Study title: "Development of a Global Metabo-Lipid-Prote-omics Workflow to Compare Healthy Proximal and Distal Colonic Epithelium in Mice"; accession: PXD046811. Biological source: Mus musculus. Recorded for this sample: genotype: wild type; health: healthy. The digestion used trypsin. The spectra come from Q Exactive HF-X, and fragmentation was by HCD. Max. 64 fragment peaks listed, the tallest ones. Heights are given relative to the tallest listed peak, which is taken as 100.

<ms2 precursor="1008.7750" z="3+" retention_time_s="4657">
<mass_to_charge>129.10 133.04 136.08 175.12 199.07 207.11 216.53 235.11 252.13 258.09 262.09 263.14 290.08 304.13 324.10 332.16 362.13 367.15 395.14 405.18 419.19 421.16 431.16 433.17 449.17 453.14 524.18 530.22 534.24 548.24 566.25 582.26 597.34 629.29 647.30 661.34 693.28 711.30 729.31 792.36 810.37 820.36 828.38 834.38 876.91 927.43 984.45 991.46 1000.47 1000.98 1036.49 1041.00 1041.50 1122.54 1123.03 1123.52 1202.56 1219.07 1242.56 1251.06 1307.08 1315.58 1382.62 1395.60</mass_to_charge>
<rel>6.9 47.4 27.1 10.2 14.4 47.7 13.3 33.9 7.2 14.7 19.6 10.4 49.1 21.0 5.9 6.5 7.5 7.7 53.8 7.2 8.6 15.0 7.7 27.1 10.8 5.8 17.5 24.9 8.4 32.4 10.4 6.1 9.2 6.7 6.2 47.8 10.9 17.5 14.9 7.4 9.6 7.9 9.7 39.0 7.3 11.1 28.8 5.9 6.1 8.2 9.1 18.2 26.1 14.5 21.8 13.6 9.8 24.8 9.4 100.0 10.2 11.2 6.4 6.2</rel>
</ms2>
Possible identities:
  AYC(cam)EPC(cam)YINTLEQC(cam)SVC(cam)SKPIM(ox)ER	98%
Modified residues: carbamidomethylation on C3, carbamidomethylation on C6, carbamidomethylation on C14, carbamidomethylation on C17 and oxidation on M22
Chemical formula: C125H198N34O43S5
Matched intensity: 66%
Source protein: Lipoma-preferred partner homolog (Lpp, Q8BFW7)
Location: 464-487
Neutral mass: 3023.303 Da
Residues the ladder does not order: A1-Y2, E12-Q13, C14-V16, C17-K19, P20-E23
Labelled peaks:
* 133.04 = immonium C(cam)
* 136.08 = immonium Y
* 175.12 = y1
* 207.11 = a2
* 235.11 = b2
* 258.09 = internal-PC(cam)
* 262.09 = internal-C(cam)E-28
* 290.08 = internal-C(cam)E
* 324.10 = internal-YC(cam)
* 367.15 = a3
* 395.14 = b3
* 421.16 = internal-PC(cam)Y
* 453.14 = internal-YC(cam)E
* 524.18 = b4
* 534.24 = internal-PC(cam)YI
* 597.34 = y5-64
* 661.34 = y5
* 820.36 = y13^2
* 876.91 = y14^2
* 927.43 = y15^2
* 984.45 = y16^2
* 1036.49 = y8
* 1041.00 = y17^2
* 1041.50 = y17^2+i
* 1122.54 = y18^2
* 1123.03 = y18^2+i
* 1202.56 = y19^2
* 1219.07 = y20-64^2
* 1242.56 = y20-17^2
* 1251.06 = y20^2
* 1307.08 = y21-17^2
* 1315.58 = y21^2
* 1382.62 = y11
* 1395.60 = y22^2